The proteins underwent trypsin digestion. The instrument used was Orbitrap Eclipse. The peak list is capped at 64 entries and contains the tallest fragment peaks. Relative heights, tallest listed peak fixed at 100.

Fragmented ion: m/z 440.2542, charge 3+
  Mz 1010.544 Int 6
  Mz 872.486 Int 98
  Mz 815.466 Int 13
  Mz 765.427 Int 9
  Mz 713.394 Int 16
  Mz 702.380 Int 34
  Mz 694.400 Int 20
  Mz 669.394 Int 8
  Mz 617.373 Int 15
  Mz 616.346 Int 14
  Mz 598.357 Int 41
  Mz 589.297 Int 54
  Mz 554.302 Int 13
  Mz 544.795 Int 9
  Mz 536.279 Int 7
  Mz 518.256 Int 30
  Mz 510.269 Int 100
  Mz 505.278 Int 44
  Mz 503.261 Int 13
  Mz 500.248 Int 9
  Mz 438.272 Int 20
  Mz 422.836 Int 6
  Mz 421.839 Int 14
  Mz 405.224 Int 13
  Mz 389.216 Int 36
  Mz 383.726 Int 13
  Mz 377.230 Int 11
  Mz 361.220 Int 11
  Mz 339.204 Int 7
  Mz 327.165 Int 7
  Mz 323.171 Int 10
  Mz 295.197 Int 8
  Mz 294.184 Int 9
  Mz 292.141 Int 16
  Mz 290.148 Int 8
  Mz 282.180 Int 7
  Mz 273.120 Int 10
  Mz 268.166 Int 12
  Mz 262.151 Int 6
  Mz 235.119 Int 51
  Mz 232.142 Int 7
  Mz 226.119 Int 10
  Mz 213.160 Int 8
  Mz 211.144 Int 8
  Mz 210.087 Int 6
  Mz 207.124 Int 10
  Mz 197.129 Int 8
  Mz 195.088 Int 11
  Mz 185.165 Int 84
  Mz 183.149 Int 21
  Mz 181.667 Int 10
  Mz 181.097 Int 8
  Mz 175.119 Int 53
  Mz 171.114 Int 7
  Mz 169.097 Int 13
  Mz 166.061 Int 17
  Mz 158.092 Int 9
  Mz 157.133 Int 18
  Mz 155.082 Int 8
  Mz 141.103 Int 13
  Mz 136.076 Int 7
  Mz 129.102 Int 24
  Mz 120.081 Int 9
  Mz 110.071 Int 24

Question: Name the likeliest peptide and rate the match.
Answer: VIPHGLIAEVDR
Assignment confidence: firm

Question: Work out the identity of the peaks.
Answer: 110.071 immonium H; 158.092 y(1)-NH3; 171.114 internal GL; 175.119 y(1); 183.149 internal IP-CO; 185.165 a(2); 195.088 internal HG; 207.124 internal PH-CO; 211.144 internal IP; 213.160 b(2); 235.119 internal PH; 273.120 y(2)-NH3; 290.148 y(2); 292.141 internal PHG; 389.216 y(3); 405.224 internal IPHG; 500.248 y(4)-H2O; 505.278 y(9) 2+; 518.256 y(4); 544.795 y(10)-H2O 2+; 589.297 y(5); 617.373 b(6); 702.380 y(6); 815.466 y(7); 872.486 y(8)

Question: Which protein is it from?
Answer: Phosphoribosylformylglycinamidine cyclo-ligase (purM, I6Y4V6), residues 272 to 283.

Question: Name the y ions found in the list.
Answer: y1, y2, y3, y4, y5, y6, y7, y8 and y9.

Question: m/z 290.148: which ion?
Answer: The annotation at m/z 290.148 is y(2), which stands for the last 2 residues (DR), charge 1+.